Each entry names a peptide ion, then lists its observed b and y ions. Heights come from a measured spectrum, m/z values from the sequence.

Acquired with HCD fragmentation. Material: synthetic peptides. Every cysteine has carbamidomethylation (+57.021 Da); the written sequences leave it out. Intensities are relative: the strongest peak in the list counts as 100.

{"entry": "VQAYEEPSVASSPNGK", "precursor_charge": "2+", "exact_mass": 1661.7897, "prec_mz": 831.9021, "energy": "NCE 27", "msms": [[1435.670, 53, "y14"], [1364.633, 31, "y13"], [1201.570, 33, "y12"], [1074.510, 1, "b10"], [1072.527, 31, "y11"], [943.484, 100, "y10"], [904.405, 1, "b8"], [846.432, 5, "y9"], [782.368, 3, "y15²⁺"], [759.400, 5, "y8"], [720.320, 9, "b6"], [660.331, 22, "y7"], [591.277, 5, "b5"], [589.294, 13, "y6"], [502.262, 10, "y5"], [472.246, 3, "y10²⁺"], [462.235, 4, "b4"], [415.230, 24, "y4"], [318.177, 1, "y3"], [299.171, 38, "b3"], [228.134, 53, "b2"], [204.134, 1, "y2"]]}

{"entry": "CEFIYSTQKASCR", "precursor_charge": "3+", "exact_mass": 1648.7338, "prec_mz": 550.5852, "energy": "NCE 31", "msms": [[1100.515, 10, "y9"], [937.452, 8, "y8"], [850.420, 5, "y7"], [749.372, 6, "y6"], [745.359, 8, "y12²⁺"], [680.838, 36, "y11²⁺"], [621.314, 14, "y5"], [607.303, 17, "y10²⁺"], [550.761, 100, "y9²⁺"], [493.219, 20, "y4"], [469.230, 16, "y8²⁺"], [437.149, 11, "b3"], [422.182, 8, "y3"], [375.190, 2, "y6²⁺"], [311.160, 2, "y5²⁺"], [290.081, 20, "b2"], [175.119, 11, "y1"]]}

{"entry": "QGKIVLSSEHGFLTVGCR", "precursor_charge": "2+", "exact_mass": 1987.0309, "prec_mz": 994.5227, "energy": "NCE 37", "msms": [[1674.863, 29, "y15"], [1561.779, 67, "y14"], [1462.711, 90, "y13"], [1349.627, 100, "y12"], [1262.595, 47, "y11"], [1175.563, 21, "y10"], [1046.520, 67, "y9"], [909.461, 69, "y8"], [705.371, 22, "y6"], [592.287, 33, "y5"], [523.764, 20, "y9²⁺"], [491.239, 19, "y4"], [427.266, 46, "b4"], [392.171, 45, "y3"], [335.150, 43, "y2"], [314.182, 30, "b3"], [186.087, 25, "b2"], [175.119, 51, "y1"]]}

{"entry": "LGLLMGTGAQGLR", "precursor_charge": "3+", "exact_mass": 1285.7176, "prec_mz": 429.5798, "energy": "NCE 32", "msms": [[759.411, 9, "y8"], [743.412, 20, "b8"], [601.342, 10, "y6"], [544.320, 23, "y5"], [473.283, 47, "y4"], [345.224, 73, "y3"], [288.203, 12, "y2"], [284.197, 100, "b3"], [175.119, 78, "y1"], [171.113, 85, "b2"]]}

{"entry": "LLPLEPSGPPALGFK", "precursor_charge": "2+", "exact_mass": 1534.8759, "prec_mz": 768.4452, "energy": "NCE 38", "msms": [[1099.578, 13, "y11"], [970.536, 100, "y10"], [873.483, 19, "y9"], [786.451, 30, "y8"], [729.429, 37, "y7"], [632.377, 16, "y6"], [535.324, 8, "y5"], [485.771, 7, "y10²⁺"], [464.287, 13, "y4"], [365.218, 6, "y7²⁺"], [351.203, 14, "y3"], [324.228, 8, "b3"], [294.181, 6, "y2"], [227.175, 23, "b2"], [147.113, 16, "y1"]]}

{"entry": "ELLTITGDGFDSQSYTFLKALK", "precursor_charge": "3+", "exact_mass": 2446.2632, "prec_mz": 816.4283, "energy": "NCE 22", "msms": [[1103.076, 25, "y20²⁺"], [1094.544, 5, "b20²⁺"], [1047.536, 27, "b10"], [1046.533, 51, "y19²⁺"], [996.010, 40, "y18²⁺"], [939.468, 100, "y17²⁺"], [888.944, 45, "y16²⁺"], [860.433, 8, "y15²⁺"], [802.920, 8, "y14²⁺"], [671.397, 2, "b6"], [643.361, 2, "y11²⁺"], [570.350, 6, "b5"], [457.266, 11, "b4"], [356.218, 12, "b3"], [243.134, 30, "b2"], [147.113, 2, "y1"]]}

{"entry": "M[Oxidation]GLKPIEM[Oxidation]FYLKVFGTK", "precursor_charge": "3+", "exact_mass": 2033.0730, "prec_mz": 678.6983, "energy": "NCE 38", "msms": [[1378.708, 4, "y11"], [1249.665, 3, "y10"], [1242.590, 3, "b10"], [1102.630, 19, "y9"], [1079.526, 7, "b9"], [955.561, 37, "y8"], [932.458, 15, "b8"], [858.973, 4, "y14²⁺"], [794.926, 17, "y13²⁺"], [792.498, 58, "y7"], [785.423, 31, "b7"], [689.857, 7, "y11²⁺"], [679.414, 69, "y6"], [656.380, 15, "b6"], [625.336, 5, "y10²⁺"], [551.818, 6, "y9²⁺"], [551.319, 79, "y5"], [543.296, 8, "b5"], [540.267, 2, "b9²⁺"], [478.284, 4, "y8²⁺"], [466.733, 23, "b8²⁺"], [452.250, 100, "y4"], [446.243, 5, "b4"], [396.753, 4, "y7²⁺"], [393.215, 12, "b7²⁺"], [318.148, 84, "b3"], [305.182, 51, "y3"], [248.160, 32, "y2"], [205.064, 71, "b2"], [147.113, 59, "y1"]]}

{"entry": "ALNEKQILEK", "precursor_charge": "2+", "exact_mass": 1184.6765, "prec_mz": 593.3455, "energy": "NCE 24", "msms": [[1039.578, 38, "b9"], [1001.563, 54, "y8"], [910.536, 35, "b8"], [887.520, 22, "y7"], [797.452, 24, "b7"], [758.477, 26, "y6"], [684.367, 14, "b6"], [630.382, 21, "y5"], [557.827, 25, "y9²⁺"], [556.309, 7, "b5"], [520.293, 3, "b9²⁺"], [502.324, 8, "y4"], [501.285, 100, "y8²⁺"], [428.214, 10, "b4"], [389.239, 17, "y3"], [299.171, 11, "b3"], [276.155, 30, "y2"], [185.128, 20, "b2"], [147.113, 32, "y1"]]}

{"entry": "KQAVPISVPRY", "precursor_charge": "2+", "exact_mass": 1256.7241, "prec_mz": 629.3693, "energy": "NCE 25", "msms": [[1129.636, 10, "y10"], [1001.578, 21, "y9"], [930.541, 9, "y8"], [831.472, 100, "y7"], [823.504, 2, "b8"], [734.420, 2, "y6"], [637.403, 2, "b6"], [565.322, 4, "y10²⁺"], [538.832, 1, "b10²⁺"], [534.303, 1, "y4"], [524.319, 1, "b5"], [465.774, 1, "y8²⁺"], [435.235, 5, "y3"], [427.266, 41, "b4"], [416.240, 4, "y7²⁺"], [328.198, 5, "b3"], [311.171, 2, "y5²⁺"], [257.161, 6, "b2"], [182.081, 2, "y1"]]}

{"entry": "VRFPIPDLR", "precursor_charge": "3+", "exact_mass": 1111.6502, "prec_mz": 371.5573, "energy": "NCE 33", "msms": [[613.382, 4, "b5"], [500.283, 43, "y4"], [403.245, 100, "b3"], [288.203, 94, "y2"], [256.177, 31, "b2"], [250.645, 10, "y4²⁺"], [202.126, 3, "b3²⁺"], [175.119, 16, "y1"]]}

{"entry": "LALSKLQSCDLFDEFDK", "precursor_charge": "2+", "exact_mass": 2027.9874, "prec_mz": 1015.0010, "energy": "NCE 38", "msms": [[1516.662, 10, "y12"], [1403.578, 6, "y11"], [1275.520, 27, "y10"], [1229.656, 2, "b11"], [1188.488, 10, "y9"], [1116.572, 6, "b10"], [1028.457, 11, "y8"], [913.430, 29, "y7"], [800.346, 39, "y6"], [754.482, 8, "b7"], [653.278, 47, "y5"], [626.424, 35, "b6"], [538.251, 50, "y4"], [513.340, 21, "b5"], [409.208, 58, "y3"], [385.245, 26, "b4"], [298.213, 34, "b3"], [262.140, 70, "y2"], [185.128, 100, "b2"], [147.113, 45, "y1"]]}

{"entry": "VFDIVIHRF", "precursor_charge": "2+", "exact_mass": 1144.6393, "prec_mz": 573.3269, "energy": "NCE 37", "msms": [[1046.578, 23, "y8"], [899.510, 94, "y7"], [784.483, 40, "y6"], [671.399, 68, "y5"], [572.330, 53, "y4"], [475.255, 12, "b4"], [459.246, 33, "y3"], [362.171, 48, "b3"], [322.187, 9, "y2"], [247.144, 13, "b2"], [166.086, 100, "y1"]]}